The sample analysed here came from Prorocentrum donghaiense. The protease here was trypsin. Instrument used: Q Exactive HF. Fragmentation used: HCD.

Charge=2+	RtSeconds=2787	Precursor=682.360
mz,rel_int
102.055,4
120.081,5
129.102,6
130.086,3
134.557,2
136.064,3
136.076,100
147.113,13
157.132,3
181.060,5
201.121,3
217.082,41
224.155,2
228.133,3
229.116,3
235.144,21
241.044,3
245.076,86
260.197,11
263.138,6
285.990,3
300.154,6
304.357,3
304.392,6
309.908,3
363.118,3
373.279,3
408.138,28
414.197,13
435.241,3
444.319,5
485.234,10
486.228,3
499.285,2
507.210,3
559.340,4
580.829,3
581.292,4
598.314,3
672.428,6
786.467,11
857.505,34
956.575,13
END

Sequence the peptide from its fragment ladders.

The precursor at m/z 682.360, charge 2+, has a neutral mass of 1362.705 Da.

The y series goes from the C-terminus, and its starting value is water plus a proton (19.018):
y1 147.113: +128.095 = K
y2 260.197: +113.084 = L/I
y3 373.279: +113.082 = L/I
y4 444.319: +71.040 = A
y5 559.340: +115.021 = D
y6 672.428: +113.088 = L/I
y7 786.467: +114.039 = N
y8 857.505: +71.038 = A
y9 956.575: +99.070 = V
From the last y ion to the whole peptide (MH+): 407.14 = unidentified residues

b ladder (N-terminus first), start = proton (1.007):
b2 245.076: +244.069 = a mass that would fit D + E, or M(+15.99) + P
b3 408.138: +163.062 = Y
b4 507.210: +99.072 = V

Combined: {244.069}YVANLDALLK. These steps give only the mass of each gap. L is written for L/I.

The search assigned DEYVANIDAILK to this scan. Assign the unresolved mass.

Gap 244.069 -> DE (244.070)
Whole peptide: calculated 1362.703 Da, measured 1362.705.

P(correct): 0.99
Ions assigned: 136.076 [imm. Y], 245.076 [b2], 217.082 [a2], 857.505 [y8], 408.138 [b3], 235.144 [int. YV-CO], 956.575 [y9], 414.197 [int. ANID], 147.113 [y1], 260.197 [y2], 786.467 [y7], 300.154 [int. IDA], 263.138 [int. YV], 129.102 [y1-H2O], 672.428 [y6], 444.319 [y4], 102.055 [imm. E], 559.340 [y5], 373.279 [y3], 228.133 [int. NI], 201.121 [int. ID-CO], 507.210 [b4], 130.086 [y1-NH3], 229.116 [int. ID]